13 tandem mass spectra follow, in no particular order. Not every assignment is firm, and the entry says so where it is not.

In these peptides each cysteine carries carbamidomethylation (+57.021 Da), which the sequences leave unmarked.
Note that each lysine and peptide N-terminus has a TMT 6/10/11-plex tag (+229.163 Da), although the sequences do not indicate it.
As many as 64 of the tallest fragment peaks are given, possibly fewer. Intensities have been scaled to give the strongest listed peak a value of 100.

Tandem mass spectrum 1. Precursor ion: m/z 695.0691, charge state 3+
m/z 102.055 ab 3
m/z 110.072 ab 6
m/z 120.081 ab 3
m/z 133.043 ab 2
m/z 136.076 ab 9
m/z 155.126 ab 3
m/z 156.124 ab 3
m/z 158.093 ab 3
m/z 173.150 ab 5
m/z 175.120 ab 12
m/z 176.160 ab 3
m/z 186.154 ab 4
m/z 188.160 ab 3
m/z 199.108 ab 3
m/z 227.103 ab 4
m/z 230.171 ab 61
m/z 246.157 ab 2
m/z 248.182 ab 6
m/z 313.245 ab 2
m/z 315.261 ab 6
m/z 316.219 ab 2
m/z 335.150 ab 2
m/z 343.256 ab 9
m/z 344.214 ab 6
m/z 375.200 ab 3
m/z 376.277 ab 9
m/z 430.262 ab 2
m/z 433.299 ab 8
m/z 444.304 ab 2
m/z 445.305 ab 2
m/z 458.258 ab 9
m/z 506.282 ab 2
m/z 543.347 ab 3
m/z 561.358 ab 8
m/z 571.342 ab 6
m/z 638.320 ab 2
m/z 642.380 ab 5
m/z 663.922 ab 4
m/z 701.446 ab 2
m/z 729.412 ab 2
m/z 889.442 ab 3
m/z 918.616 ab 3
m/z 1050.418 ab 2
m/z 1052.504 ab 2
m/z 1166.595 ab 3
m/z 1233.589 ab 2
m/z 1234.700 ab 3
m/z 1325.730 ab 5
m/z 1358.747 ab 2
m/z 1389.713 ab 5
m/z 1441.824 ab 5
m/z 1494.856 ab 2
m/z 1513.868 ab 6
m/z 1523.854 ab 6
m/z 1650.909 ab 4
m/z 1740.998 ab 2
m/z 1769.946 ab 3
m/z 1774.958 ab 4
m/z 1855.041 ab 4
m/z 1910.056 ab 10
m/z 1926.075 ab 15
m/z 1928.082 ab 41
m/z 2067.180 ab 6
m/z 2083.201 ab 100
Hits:
#1 NNLASCYLKQGK, near certain, 99%
Fragment assignments:
- y1, 376.277
- y2, 433.299
- y3, 561.358
- y4, 918.616
- y8, 1441.824
- b1, 344.214
- b2, 458.258
- b3, 571.342
- b4, 642.380
- b5, 729.412
- b6, 889.442
- b7, 1052.504
- b10, 1650.909
- y9-H2O, 1494.856
- a1, 316.219
- a2, 430.262
- a3, 543.347
- precursor, 2083.201
- immonium C(cam), 133.043
- immonium Y, 136.076
- intact tag, 230.171

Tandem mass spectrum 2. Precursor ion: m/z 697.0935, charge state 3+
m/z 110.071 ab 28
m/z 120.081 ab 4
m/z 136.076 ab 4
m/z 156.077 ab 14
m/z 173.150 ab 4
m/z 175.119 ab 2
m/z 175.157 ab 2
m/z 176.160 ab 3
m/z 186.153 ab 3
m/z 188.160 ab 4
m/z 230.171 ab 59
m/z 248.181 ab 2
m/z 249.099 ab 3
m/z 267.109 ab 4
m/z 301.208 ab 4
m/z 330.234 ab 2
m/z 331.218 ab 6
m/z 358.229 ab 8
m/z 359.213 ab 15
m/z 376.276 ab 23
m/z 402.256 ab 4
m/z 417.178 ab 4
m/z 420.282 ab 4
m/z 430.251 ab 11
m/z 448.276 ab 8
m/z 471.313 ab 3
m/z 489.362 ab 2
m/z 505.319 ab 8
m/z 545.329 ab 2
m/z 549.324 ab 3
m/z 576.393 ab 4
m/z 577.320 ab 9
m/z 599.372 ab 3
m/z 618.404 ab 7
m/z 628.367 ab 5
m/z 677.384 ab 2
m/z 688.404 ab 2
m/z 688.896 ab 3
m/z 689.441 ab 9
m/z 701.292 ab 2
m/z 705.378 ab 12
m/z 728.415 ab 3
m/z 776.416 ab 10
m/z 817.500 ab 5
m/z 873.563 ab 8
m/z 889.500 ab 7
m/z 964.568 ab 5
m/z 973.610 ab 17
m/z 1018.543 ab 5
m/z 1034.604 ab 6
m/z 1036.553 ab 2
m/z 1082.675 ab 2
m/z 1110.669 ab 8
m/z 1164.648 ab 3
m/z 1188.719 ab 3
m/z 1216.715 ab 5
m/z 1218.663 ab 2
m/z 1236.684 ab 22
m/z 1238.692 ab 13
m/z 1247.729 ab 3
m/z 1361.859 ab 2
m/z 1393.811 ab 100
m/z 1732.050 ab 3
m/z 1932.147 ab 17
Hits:
#1 QLQEMKPTVSLK, very likely, 90%
From protein: Zinc finger protein 292 (ZNF292, O60281)
Fragment assignments:
- y1, 376.276
- y2, 489.362
- y3, 576.393
- y6, 873.563
- y8, 1361.859
- y11, 1732.050
- b1, 358.229
- b2, 471.313
- b3, 599.372
- b4, 728.415
- b6, 1216.715
- a1, 330.234
- a6, 1188.719
- intact tag, 230.171

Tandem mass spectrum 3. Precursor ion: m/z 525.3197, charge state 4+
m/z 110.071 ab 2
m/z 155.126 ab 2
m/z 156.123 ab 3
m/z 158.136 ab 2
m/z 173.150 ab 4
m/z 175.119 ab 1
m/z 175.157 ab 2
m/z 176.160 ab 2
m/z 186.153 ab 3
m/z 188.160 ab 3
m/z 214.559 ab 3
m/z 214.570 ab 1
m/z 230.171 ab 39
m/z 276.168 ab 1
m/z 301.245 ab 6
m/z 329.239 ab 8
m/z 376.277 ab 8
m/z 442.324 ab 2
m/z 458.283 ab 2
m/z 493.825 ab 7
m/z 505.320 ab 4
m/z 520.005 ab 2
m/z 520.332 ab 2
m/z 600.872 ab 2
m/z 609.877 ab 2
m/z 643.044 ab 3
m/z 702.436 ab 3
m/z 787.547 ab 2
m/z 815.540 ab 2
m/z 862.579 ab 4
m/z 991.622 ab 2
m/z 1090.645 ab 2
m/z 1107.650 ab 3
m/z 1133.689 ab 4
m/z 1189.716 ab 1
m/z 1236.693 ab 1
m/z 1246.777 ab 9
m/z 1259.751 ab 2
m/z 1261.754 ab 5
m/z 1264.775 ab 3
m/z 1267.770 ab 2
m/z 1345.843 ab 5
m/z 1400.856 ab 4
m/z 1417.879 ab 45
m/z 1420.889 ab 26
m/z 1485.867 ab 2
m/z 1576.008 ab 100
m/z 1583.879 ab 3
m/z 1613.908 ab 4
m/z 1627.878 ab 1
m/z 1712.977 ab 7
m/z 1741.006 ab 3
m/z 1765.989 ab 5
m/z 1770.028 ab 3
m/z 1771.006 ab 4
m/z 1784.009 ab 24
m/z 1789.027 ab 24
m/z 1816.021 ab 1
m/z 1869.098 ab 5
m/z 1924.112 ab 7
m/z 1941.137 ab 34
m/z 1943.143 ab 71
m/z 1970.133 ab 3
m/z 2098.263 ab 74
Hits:
#1 VEKYEEKEK, very likely, 90%
From protein: Bridging integrator 3 (BIN3, Q9NQY0)
Fragment assignments:
- y1, 376.277
- y2, 505.320
- y3, 862.579
- y4, 991.622
- y8, 1770.028
- b1, 329.239
- b2, 458.283
- b3, 815.540
- b5, 1107.650
- b6, 1236.693
- a1, 301.245
- a3, 787.547
- precursor, 2098.263
- intact tag, 230.171

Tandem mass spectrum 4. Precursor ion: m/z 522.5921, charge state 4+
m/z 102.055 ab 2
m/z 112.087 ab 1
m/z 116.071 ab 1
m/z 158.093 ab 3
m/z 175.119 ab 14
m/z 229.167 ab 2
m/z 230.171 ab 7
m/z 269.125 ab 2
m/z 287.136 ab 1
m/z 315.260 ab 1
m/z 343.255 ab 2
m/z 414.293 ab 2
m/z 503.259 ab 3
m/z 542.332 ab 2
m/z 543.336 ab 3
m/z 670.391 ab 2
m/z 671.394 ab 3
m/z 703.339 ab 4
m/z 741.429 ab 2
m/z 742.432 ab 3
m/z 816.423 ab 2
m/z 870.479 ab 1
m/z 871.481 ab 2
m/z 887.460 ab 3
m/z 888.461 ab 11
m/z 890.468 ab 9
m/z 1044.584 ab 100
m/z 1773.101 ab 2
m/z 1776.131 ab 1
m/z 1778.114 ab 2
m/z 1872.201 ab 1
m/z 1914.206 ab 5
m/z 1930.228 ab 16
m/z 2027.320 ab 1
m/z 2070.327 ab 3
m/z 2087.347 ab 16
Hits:
#1 GAKPGVTKEKR, toss-up, 60%
#2 something else, toss-up, 40%
Fragment assignments:
- y1, 175.119
- y1-NH3, 158.093
- precursor, 2087.347
- immonium E, 102.055
- immonium R-NH3, 112.087
- intact tag, 230.171

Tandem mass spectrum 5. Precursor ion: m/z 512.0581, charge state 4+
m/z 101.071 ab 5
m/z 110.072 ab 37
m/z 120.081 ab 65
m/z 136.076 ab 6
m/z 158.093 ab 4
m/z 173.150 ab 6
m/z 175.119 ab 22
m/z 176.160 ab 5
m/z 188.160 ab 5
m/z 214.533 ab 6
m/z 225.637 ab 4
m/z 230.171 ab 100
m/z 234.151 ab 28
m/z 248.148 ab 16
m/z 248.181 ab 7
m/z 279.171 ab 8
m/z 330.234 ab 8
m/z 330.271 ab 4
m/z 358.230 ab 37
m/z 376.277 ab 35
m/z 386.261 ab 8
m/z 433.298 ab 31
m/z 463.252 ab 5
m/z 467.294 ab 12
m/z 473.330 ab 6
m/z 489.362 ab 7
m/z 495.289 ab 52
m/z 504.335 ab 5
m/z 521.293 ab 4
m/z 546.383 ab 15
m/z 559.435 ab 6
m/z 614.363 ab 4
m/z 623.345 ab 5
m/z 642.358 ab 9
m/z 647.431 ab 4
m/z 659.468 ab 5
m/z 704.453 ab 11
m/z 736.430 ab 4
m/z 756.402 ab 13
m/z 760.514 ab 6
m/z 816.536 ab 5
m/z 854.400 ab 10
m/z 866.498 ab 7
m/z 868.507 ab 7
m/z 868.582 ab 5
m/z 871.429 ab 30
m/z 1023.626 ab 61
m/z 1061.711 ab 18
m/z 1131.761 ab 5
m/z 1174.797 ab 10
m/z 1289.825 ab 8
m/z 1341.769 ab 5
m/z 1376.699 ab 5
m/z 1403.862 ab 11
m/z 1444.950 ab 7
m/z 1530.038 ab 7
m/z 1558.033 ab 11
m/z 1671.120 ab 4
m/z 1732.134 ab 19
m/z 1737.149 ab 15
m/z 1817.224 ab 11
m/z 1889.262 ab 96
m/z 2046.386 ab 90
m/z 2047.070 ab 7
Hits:
#1 QHFNDLKGTLGK, near certain, 99%
From protein: Cytokine receptor-like factor 3 (CRLF3, Q8IUI8)
Fragment assignments:
- y1, 376.277
- y2, 433.298
- y3, 546.383
- y4, 647.431
- y5, 704.453
- y6, 1061.711
- y7, 1174.797
- y8, 1289.825
- y9, 1403.862
- b1, 358.230
- b2, 495.289
- b2(2+), 248.148
- b3, 642.358
- b4, 756.402
- b5, 871.429
- b7, 1341.769
- b5-NH3, 854.400
- a1, 330.234
- a2, 467.294
- a3, 614.363
- immonium Q, 101.071
- immonium H, 110.072
- immonium F, 120.081
- intact tag, 230.171

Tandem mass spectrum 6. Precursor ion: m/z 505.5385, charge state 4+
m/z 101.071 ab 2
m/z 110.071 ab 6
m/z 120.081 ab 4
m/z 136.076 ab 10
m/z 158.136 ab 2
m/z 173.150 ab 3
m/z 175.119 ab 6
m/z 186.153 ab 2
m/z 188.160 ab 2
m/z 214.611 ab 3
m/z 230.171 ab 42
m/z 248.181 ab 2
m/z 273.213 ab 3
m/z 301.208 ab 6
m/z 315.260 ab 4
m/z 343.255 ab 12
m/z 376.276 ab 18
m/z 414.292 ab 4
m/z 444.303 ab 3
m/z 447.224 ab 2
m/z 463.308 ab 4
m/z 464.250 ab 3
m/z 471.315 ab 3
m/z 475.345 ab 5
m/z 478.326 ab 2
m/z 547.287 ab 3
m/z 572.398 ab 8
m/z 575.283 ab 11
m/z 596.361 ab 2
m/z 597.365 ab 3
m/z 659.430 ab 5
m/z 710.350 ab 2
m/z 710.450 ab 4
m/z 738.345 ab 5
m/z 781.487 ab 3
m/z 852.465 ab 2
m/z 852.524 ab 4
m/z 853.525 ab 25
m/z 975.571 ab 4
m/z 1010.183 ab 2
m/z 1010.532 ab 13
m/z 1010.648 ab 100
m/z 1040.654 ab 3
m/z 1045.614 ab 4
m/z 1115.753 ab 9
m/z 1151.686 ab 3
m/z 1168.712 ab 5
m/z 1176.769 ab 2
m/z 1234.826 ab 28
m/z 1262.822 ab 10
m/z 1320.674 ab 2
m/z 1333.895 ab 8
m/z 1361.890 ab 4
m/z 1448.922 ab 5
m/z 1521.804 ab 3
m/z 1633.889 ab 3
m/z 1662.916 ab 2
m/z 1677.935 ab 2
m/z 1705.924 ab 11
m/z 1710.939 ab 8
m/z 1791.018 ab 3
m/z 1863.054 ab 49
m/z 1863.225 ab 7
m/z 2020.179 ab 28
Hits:
#1 CGQYIQKGYSK, very likely, 90%
From protein: Myoferlin (MYOF, Q9NZM1)
Fragment assignments:
- y1, 376.276
- y2, 463.308
- y5, 1040.654
- y6, 1168.712
- b2, 447.224
- b3, 575.283
- b4, 738.345
- y6-NH3, 1151.686
- a3, 547.287
- a4, 710.350
- immonium Q, 101.071
- immonium Y, 136.076
- intact tag, 230.171

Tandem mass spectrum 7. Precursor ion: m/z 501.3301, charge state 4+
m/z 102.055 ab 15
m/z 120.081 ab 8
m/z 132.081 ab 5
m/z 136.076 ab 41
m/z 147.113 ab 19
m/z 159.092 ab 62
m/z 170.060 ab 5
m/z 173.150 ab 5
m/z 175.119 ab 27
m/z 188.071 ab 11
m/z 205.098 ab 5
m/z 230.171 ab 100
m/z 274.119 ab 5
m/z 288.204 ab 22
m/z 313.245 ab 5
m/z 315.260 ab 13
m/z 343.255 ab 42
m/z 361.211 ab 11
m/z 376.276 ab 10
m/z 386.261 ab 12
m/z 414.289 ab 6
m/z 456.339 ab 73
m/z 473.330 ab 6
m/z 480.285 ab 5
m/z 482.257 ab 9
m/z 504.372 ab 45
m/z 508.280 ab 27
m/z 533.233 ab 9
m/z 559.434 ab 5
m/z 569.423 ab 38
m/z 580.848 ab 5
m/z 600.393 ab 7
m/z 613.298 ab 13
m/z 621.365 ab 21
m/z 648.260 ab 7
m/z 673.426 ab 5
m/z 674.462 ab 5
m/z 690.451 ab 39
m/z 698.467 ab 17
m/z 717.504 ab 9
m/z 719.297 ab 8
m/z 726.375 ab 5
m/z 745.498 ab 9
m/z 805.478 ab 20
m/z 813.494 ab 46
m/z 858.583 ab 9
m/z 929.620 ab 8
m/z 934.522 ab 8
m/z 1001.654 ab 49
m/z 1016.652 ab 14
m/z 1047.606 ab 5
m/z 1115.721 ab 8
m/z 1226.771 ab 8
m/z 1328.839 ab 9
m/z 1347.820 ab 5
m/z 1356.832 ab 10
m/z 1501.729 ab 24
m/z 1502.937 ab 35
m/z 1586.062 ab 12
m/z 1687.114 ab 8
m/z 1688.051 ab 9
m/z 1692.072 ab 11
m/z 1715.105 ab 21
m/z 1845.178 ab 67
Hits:
#1 KSALASVIKELR, very likely, 90%
From protein: Intraflagellar transport protein 81 homolog (IFT81, Q8WYA0)
Fragment assignments:
- y1, 175.119
- y2, 288.204
- y10, 1328.839
- b2, 674.462
- b3, 745.498
- b4, 858.583
- b5, 929.620
- b6, 1016.652
- b7, 1115.721
- b9, 1586.062
- b10, 1715.105
- a1, 559.434
- a3, 717.504
- a10, 1687.114
- precursor(2+), 1001.654
- immonium E, 102.055
- intact tag, 230.171

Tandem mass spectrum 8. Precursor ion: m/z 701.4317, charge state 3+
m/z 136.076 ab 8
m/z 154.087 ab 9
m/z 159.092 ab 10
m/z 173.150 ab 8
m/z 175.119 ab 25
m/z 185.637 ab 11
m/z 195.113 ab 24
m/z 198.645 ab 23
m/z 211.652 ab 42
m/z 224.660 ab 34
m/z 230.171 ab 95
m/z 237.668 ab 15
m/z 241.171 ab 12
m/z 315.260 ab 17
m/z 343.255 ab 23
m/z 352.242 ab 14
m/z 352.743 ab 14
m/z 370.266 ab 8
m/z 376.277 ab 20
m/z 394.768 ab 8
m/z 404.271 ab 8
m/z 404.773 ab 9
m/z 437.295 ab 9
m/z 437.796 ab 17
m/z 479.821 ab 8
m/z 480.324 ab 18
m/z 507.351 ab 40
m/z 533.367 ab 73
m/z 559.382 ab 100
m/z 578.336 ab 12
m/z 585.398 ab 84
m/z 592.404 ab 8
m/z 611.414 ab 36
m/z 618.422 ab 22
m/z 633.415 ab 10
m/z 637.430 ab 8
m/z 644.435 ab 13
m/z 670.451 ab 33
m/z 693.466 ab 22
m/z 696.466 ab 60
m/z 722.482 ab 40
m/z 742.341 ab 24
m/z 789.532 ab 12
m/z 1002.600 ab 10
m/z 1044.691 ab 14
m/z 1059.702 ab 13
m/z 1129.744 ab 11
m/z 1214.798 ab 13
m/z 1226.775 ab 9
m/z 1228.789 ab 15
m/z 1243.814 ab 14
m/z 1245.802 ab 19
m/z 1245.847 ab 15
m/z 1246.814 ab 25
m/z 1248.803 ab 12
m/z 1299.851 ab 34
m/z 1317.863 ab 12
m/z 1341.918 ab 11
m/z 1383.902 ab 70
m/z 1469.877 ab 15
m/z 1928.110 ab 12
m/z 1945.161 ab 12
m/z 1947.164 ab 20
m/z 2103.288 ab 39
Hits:
#1 LLEGGKGGIADSVAK, toss-up, 55%
#2 something else, toss-up, 45%
Fragment assignments:
- y1, 376.277
- y4, 633.415
- b1, 343.255
- b11, 1469.877
- a1, 315.260
- intact tag, 230.171

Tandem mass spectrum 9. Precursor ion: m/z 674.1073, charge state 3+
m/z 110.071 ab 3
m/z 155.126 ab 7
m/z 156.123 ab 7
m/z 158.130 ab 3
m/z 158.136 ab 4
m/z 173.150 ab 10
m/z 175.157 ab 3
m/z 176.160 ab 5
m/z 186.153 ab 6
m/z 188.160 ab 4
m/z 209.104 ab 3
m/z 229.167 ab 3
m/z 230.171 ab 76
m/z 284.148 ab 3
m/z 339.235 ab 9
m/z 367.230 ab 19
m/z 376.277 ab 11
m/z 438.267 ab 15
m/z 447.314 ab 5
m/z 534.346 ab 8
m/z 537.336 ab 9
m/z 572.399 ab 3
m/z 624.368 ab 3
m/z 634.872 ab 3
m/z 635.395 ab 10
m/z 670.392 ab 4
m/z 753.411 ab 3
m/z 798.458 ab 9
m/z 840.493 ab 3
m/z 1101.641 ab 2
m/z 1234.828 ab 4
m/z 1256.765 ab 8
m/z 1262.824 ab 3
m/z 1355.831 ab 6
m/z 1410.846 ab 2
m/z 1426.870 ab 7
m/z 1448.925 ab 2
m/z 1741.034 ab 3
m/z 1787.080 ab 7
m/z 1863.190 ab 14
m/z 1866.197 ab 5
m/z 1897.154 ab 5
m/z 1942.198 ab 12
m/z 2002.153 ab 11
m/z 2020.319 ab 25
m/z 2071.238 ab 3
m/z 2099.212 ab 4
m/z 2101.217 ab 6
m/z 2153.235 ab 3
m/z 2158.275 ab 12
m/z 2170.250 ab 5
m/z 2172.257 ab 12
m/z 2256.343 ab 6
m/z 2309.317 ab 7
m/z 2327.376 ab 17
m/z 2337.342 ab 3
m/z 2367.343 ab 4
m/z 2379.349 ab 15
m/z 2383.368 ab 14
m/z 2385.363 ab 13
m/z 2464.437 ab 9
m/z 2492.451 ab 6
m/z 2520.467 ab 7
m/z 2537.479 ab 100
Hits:
#1 KKGNFVSPVK, very likely, 90%
From protein: Pro-cathepsin H (CTSH, P09668)
Fragment assignments:
- y1, 376.277
- y3, 572.399
- b5, 1262.824
- b7, 1448.925
- a5, 1234.828
- precursor, 2020.319
- intact tag, 230.171

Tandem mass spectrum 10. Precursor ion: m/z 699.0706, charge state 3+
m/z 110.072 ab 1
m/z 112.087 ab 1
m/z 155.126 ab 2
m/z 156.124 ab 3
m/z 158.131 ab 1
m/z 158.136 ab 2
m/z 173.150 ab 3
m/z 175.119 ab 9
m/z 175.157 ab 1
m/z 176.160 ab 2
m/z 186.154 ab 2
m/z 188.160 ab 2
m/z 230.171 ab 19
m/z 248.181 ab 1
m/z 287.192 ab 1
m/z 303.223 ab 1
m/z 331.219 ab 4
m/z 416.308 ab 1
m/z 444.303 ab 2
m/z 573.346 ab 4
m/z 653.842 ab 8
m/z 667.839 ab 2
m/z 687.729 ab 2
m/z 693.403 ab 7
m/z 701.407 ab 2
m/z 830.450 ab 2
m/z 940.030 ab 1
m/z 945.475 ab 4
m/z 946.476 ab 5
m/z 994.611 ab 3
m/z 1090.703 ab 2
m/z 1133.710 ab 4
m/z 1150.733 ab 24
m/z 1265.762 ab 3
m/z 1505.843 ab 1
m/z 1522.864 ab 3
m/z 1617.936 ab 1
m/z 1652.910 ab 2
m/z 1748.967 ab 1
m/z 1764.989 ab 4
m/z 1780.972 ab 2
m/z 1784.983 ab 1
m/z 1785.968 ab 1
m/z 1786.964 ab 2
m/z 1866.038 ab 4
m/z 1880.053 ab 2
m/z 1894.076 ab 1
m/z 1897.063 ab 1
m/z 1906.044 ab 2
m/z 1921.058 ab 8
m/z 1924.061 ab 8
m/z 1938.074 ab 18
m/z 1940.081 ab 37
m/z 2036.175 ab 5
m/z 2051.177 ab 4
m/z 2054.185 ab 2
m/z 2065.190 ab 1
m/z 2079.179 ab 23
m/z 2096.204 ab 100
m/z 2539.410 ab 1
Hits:
#1 TLEQEDSSSKKR, near certain, 99%
From protein: Probable helicase senataxin (SETX, Q7Z333)
Fragment assignments:
- y1, 175.119
- y6, 1150.733
- y7, 1265.762
- y9, 1522.864
- y11, 1764.989
- b1, 331.219
- b2, 444.303
- b3, 573.346
- b4, 701.407
- b5, 830.450
- b6, 945.475
- y6-NH3, 1133.710
- y9-NH3, 1505.843
- a1, 303.223
- a2, 416.308
- precursor-NH3(3+), 693.403
- immonium R-NH3, 112.087
- intact tag, 230.171
- b6+i, 946.476

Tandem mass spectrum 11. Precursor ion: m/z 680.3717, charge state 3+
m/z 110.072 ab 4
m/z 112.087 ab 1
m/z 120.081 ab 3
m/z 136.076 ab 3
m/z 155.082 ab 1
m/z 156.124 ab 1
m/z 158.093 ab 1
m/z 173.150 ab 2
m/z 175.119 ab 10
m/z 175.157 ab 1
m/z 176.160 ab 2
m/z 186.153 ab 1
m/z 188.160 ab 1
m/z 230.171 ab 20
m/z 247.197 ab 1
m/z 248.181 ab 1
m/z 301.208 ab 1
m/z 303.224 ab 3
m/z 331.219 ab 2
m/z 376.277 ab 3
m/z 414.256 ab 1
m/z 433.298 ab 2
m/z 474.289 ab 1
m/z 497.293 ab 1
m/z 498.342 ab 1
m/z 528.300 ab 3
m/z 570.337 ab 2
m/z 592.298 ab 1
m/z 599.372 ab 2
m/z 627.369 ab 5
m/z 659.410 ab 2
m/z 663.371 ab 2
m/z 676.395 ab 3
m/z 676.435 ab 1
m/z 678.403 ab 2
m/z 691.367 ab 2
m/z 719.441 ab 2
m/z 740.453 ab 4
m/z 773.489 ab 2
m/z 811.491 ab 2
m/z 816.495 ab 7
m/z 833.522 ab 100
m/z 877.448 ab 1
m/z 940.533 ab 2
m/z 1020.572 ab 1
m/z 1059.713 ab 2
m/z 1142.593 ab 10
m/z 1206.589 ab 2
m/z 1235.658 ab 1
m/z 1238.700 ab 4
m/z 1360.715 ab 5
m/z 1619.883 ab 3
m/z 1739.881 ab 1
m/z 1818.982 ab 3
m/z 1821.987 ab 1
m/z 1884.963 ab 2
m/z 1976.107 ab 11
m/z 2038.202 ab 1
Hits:
#1 TM[Oxidation]NVLAESDPGFKR, very likely, 90%
From protein: Protein NOXP20 (FAM114A1, Q8IWE2)
Fragment assignments:
- y1, 175.119
- y5, 833.522
- y9, 1235.658
- b1, 331.219
- b3, 592.298
- b4, 691.367
- b9, 1206.589
- y1-NH3, 158.093
- y4-NH3, 719.441
- y5-NH3, 816.495
- b2-CH4SO, 414.256
- b3-CH4SO, 528.300
- b4-CH4SO, 627.369
- b5-CH4SO, 740.453
- b6-CH4SO, 811.491
- b7-CH4SO, 940.533
- b9-CH4SO, 1142.593
- a1, 303.224
- a4, 663.371
- internal PG, 155.082
- internal PGFK, 659.410
- immonium R-NH3, 112.087
- immonium F, 120.081
- intact tag, 230.171

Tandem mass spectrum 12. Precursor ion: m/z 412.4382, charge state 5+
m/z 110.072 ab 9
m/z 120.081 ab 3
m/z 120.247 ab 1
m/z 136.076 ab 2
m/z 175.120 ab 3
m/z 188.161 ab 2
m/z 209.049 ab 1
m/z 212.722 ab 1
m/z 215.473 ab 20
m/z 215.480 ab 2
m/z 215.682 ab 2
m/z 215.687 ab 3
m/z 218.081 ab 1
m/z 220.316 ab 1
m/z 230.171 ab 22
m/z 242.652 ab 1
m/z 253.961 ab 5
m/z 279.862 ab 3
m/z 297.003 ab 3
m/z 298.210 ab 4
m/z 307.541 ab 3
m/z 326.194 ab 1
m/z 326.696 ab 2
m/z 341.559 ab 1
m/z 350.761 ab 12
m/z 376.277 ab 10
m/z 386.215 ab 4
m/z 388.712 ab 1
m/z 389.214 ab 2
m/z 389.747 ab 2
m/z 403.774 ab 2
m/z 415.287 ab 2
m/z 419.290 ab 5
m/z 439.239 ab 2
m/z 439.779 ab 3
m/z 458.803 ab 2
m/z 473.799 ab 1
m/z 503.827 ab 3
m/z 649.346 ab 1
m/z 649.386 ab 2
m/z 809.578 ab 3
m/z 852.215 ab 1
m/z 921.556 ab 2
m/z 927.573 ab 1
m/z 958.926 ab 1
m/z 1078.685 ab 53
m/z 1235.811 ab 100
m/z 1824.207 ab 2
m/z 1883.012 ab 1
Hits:
#1 LKHTENTFSRPGGR, very likely, 90%
From protein: Caldesmon (CALD1, Q05682)
Fragment assignments:
- y1, 175.120
- y4, 386.215
- y7(2+), 388.712
- y8(2+), 439.239
- b2(2+), 350.761
- b3(2+), 419.290
- b3(3+), 279.862
- a3, 809.578
- immonium H, 110.072
- immonium F, 120.081
- intact tag, 230.171

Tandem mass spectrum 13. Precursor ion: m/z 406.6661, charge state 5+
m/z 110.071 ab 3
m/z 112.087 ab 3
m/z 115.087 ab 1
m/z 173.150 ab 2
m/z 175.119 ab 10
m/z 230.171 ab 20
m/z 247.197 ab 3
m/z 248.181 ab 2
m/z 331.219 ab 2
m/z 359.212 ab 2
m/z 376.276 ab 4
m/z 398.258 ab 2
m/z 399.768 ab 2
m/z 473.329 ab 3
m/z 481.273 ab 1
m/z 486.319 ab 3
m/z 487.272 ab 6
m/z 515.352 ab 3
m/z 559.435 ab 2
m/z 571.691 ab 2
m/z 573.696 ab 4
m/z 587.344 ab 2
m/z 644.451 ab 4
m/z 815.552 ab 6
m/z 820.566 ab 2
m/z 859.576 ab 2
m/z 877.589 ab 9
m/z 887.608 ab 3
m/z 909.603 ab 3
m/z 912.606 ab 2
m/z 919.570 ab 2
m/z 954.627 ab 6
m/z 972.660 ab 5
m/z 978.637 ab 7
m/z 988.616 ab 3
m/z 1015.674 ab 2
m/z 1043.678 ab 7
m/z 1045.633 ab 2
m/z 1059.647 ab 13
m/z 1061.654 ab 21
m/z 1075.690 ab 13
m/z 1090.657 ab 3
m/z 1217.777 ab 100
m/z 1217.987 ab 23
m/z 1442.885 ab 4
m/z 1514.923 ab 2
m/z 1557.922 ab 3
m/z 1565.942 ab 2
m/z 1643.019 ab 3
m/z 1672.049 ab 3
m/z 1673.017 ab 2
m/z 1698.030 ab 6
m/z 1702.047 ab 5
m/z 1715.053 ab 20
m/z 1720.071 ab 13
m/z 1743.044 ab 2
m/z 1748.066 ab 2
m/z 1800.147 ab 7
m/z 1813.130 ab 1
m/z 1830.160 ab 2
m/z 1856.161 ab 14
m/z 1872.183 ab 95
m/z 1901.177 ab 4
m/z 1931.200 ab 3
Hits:
#1 KGPGRPTGSKK, very likely, 90%
From protein: High mobility group protein B2 (HMGB2, P26583)
Fragment assignments:
- y1, 376.276
- y3, 820.566
- y4, 877.589
- y5, 978.637
- y6, 1075.690
- y10, 1442.885
- b2, 644.451
- b4(2+), 399.768
- b5, 954.627
- y4-H2O, 859.576
- a1, 559.435
- immonium R-NH3, 112.087
- intact tag, 230.171

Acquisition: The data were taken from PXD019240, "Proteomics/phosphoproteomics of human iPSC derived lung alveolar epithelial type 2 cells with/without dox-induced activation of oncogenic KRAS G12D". This sample is of Homo sapiens origin. Proteolytic enzyme: trypsin. The instrument used was Q Exactive HF-X. Peaks come from MaxQuant's processed lists, in which most multiply charged fragments are given as 1+.